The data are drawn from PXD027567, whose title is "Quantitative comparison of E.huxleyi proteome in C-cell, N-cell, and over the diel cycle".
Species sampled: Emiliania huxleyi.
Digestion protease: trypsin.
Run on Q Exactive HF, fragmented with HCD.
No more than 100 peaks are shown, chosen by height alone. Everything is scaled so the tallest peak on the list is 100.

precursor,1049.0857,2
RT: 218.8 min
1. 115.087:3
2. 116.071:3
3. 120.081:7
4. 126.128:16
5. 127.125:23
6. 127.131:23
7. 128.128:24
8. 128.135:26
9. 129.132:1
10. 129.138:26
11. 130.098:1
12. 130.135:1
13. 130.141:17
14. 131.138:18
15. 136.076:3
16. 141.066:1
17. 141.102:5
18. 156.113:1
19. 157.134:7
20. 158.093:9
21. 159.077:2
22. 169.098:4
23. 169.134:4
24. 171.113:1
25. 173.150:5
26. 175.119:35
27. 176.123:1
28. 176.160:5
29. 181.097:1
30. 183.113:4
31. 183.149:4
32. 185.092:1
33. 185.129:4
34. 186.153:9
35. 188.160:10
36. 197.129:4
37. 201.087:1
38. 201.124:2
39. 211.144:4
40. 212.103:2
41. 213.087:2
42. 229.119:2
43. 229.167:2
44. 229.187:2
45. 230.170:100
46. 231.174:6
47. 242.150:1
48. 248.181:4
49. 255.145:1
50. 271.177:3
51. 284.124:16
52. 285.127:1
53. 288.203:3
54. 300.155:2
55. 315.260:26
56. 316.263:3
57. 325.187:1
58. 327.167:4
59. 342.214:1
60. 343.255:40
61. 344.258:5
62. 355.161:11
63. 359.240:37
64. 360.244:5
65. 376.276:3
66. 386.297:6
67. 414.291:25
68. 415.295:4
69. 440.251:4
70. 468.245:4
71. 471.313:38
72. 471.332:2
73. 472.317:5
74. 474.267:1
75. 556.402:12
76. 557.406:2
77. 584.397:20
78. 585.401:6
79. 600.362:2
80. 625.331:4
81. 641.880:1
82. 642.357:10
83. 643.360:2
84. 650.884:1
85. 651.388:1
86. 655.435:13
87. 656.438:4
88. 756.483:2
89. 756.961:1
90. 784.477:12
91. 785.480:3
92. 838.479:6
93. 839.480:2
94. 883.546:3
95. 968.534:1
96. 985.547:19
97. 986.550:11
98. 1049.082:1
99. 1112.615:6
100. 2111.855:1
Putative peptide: [TMT6plex]-LAGLAEVNDFPVPADALR (0.99)
Calculated mass: 2096.1469 Da
Error: +4.7 ppm
Share of listed intensity explained: 89%
Bond coverage: 14 of 17
Residues whose order the peaks leave open: N8-D9, P11-V12, P13-A14
Annotation: 175.12 -> y1, 288.20 -> y2, 359.24 -> y3, 474.27 -> y4, 642.36 -> y6, 838.48 -> y8, 985.55 -> y9, 343.26 -> b1, 414.29 -> b2, 471.31 -> b3, 584.40 -> b4, 655.44 -> b5, 784.48 -> b6, 883.55 -> b7, 1112.62 -> b9, 158.09 -> y1-NH3, 271.18 -> y2-NH3, 342.21 -> y3-NH3, 625.33 -> y6-NH3, 315.26 -> a1, 386.30 -> a2, 556.40 -> a4, 756.48 -> a6, 1049.08 -> precursor 2+, 141.10 -> internal PA-CO, 157.13 -> internal LA-CO, 169.10 -> internal PA, 169.13 -> internal PV-CO, 171.11 -> internal GL, 185.13 -> internal LA, 197.13 -> internal PV, 201.09 -> internal AE, 201.12 -> internal EV-CO, 229.12 -> internal EV, 242.15 -> internal AGL, 284.12 -> internal PAD, 300.16 -> internal AEV, 355.16 -> internal PADA, 468.25 -> internal PADAL, 120.08 -> imm(F), 230.17 -> tag ion, 126.13 -> reporter, 127.13 -> reporter, 127.13 -> reporter, 128.13 -> reporter, 128.14 -> reporter, 129.13 -> reporter, 129.14 -> reporter, 130.14 -> reporter, 130.14 -> reporter, 131.14 -> reporter, 176.12 -> y1 isotope, 231.17 -> tag ion isotope, 285.13 -> internal PAD isotope, 316.26 -> a1 isotope, 344.26 -> b1 isotope, 360.24 -> y3 isotope, 415.30 -> b2 isotope, 472.32 -> b3 isotope, 557.41 -> a4 isotope, 585.40 -> b4 isotope, 643.36 -> y6 isotope, 656.44 -> b5 isotope, 785.48 -> b6 isotope, 839.48 -> y8 isotope, 986.55 -> y9 isotope